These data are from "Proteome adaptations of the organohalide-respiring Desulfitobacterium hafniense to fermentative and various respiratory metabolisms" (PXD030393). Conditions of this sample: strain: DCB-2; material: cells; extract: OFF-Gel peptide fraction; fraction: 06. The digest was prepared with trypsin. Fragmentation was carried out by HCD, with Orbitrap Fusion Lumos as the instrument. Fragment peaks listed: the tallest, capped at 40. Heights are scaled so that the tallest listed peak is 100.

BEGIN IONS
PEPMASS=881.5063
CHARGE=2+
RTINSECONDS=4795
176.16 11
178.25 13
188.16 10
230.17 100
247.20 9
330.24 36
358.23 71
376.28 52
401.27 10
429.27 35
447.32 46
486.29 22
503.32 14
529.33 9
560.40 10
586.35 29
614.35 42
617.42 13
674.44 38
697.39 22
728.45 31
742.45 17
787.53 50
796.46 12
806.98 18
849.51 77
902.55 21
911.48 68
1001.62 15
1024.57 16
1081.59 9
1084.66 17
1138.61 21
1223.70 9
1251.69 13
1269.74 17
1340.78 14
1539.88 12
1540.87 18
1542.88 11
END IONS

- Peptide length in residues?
  13 residues long.

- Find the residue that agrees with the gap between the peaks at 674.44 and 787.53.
  Gap: 113.09 | Match: leucine or isoleucine (L/I) | Residue mass: 113.08

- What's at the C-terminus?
  K, lysine.

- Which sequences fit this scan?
  (tmt)-QAGQM(ox)VDLGGIAK(tmt) - 0.99

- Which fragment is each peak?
  y1: 376.28
y2: 447.32
y3: 560.40
y4: 617.42
y5: 674.44
y6: 787.53
y7: 902.55
y8: 1001.62
b1: 358.23
b2: 429.27
b3: 486.29
b4: 614.35
y9-CH4SO: 1084.66
y11-CH4SO: 1269.74
y12-CH4SO: 1340.78
b5-CH4SO: 697.39
b6-CH4SO: 796.46
b7-CH4SO: 911.48
b8-CH4SO: 1024.57
b9-CH4SO: 1081.59
b10-CH4SO: 1138.61
b11-CH4SO: 1251.69
a1: 330.24
a2: 401.27
a4: 586.35
precursor-CH4SO^2: 849.51
cleaved tag: 230.17

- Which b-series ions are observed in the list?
  b1, b2, b3 and b4.

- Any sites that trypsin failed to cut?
  Zero missed sites.

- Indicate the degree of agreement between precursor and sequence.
  theoretical_mz=881.5003; error=+6.8 ppm.